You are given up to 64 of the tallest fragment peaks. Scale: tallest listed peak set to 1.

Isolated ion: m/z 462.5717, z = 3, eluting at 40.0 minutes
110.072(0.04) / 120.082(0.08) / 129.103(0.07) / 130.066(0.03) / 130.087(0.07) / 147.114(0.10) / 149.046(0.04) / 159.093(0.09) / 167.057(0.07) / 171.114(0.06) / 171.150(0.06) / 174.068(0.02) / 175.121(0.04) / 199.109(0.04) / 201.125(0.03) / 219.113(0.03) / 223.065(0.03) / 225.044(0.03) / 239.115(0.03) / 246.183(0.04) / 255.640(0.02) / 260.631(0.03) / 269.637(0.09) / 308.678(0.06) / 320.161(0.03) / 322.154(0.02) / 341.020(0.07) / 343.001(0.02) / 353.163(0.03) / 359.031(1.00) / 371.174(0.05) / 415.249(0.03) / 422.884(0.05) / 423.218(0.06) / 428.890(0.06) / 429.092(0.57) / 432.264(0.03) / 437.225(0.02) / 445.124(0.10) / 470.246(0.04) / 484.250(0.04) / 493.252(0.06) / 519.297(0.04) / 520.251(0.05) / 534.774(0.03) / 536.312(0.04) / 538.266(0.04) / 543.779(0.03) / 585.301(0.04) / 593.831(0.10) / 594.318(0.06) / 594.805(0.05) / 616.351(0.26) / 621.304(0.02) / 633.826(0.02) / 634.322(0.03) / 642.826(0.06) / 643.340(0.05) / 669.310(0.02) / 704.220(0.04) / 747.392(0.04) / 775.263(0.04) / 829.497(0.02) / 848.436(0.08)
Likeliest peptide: TPTTHTMPSWVK 0.99
Formula: C62H96N16O18S
Protein's organism: Homo sapiens
Precursor neutral mass: 1384.693 Da
Residues the ladder does not order: none
Ions assigned:
y1	147.11
y2	246.18
y3	432.26
y4	519.30
y5	616.35
y5^2+	308.68
y6	747.39
y7	848.44
y8^2+	493.25
y9^2+	543.78
y11^2+	642.83
y11^3+	428.89
b2	199.11
b5	538.27
b5^2+	269.64
b6^2+	320.16
y1-H2O	129.10
y1-NH3	130.09
y8-H2O^2+	484.25
y9-H2O^2+	534.77
y10-H2O^2+	585.30
y11-H2O^2+	633.83
y11-NH3^2+	634.32
b5-H2O	520.25
b5-H2O^2+	260.63
b6-H2O	621.30
a2	171.11
int. PSW-H2O	353.16
int. PSW	371.17
int. PSWV	470.25
int. PTTHTM	669.31
imm. H	110.07
imm. W	159.09

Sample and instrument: Species sampled: Homo sapiens. The proteins had been digested by trypsin. Ions fragmented via HCD.